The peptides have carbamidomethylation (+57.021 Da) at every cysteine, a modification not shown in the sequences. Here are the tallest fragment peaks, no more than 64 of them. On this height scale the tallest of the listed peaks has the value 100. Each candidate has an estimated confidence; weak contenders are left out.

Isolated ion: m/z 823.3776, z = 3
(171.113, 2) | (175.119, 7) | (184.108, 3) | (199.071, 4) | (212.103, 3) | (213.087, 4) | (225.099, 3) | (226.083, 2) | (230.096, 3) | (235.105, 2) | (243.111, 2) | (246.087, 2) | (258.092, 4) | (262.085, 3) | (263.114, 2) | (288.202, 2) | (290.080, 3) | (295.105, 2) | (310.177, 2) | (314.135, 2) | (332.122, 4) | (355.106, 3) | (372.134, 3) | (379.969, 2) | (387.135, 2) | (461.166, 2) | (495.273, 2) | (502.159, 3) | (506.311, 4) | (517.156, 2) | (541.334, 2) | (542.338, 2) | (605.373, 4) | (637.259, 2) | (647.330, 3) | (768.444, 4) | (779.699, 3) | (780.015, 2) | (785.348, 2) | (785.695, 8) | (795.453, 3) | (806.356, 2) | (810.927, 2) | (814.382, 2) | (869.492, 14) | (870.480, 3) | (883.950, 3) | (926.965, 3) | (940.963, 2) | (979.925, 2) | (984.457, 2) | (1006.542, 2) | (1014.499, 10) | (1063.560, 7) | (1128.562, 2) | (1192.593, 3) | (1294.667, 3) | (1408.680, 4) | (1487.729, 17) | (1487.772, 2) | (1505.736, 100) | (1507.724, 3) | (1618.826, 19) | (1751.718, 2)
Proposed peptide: NPCEDSFLPDTEGHTYVAFIR (99%)
Calculated monoisotopic mass: 2467.1114 Da | Precursor mass error: -0.2 ppm | Matched intensity: 72% | Protein match: Protein O-linked-mannose beta-1,2-N-acetylglucosaminyltransferase 1 (POMGNT1, Q8WZA1) | Species: Homo sapiens | Observed mass: 2467.111 Da | Order not shown by the fragments: N1-P2, E4-D5, S6-F7, A18-F19
Annotated peaks: y13 = 1505.736, y14 = 1618.826, y13-H2O = 1487.729, y7 = 869.492, y9 = 1063.560, y1 = 175.119, int PD = 213.087, y12 = 1408.680, y4 = 506.311, y6 = 768.444, y5 = 605.373, int PC = 258.092, y11++ = 647.330, y16++ = 926.965, a2 = 184.108, int PC-CO = 230.096, b3-NH3 = 355.106, b3 = 372.134, int CE = 290.080, b2 = 212.103, int PCED = 502.159, y10 = 1192.593, int CE-CO = 262.085, int PDT = 314.135, int PDTEGH = 637.259, int VA = 171.113, int PCE = 387.135, y8 = 1006.542, int SF = 235.105, y2 = 288.202, y8-NH3++ = 495.273

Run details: The origin of the sample is Homo sapiens. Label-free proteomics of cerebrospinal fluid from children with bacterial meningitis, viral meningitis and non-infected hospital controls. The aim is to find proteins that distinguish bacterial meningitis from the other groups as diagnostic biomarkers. Recorded for this sample: material: cerebrospinal fluid. The proteins had been digested by trypsin. Which instrument? Q Exactive. Processing: isotope clusters collapsed and converted to charge 1; other peaks left as measured.